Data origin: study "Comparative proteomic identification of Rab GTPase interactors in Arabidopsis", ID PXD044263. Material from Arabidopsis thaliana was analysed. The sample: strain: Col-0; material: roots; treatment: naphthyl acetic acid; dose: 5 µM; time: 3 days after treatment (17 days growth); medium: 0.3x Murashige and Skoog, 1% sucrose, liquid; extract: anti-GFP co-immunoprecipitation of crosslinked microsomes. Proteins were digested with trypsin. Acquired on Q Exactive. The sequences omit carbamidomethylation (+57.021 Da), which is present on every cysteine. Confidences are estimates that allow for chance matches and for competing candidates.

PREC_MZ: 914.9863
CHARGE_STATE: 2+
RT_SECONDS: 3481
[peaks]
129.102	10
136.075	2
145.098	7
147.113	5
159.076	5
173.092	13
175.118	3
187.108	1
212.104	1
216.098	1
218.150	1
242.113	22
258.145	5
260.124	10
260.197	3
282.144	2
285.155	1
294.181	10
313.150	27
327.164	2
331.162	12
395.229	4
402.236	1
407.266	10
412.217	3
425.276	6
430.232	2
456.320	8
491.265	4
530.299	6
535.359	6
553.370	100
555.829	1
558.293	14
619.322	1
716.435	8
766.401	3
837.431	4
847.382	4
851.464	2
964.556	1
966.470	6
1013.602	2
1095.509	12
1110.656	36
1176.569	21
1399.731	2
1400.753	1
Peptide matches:
- TASAVSSDPPSLYPPVIK	high
Precursor mass error: -2.1 ppm
Matched intensity: 79%
Bond coverage: 11 of 17
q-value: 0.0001
Neutral mass: 1827.958 Da
Annotated peaks:
553.370: y5+
1110.656: y10+
313.150: b4-H2O+
242.113: b3-H2O+
558.293: internal PPSLY
173.092: b2+
331.162: b4+
294.181: internal PPV
407.266: internal PPVI
129.102: y1-H2O+
260.124: b3+
456.320: y4+
716.435: y6+
145.098: a2+
258.145: internal SAV
147.113: y1+
159.076: internal AS
395.229: internal PPSL
260.197: y2+
412.217: b5-H2O+
430.232: b5+
1013.602: y9+
136.075: Imm-Y
282.144: internal PPS
555.829: y10++
187.108: internal VS
402.236: a5+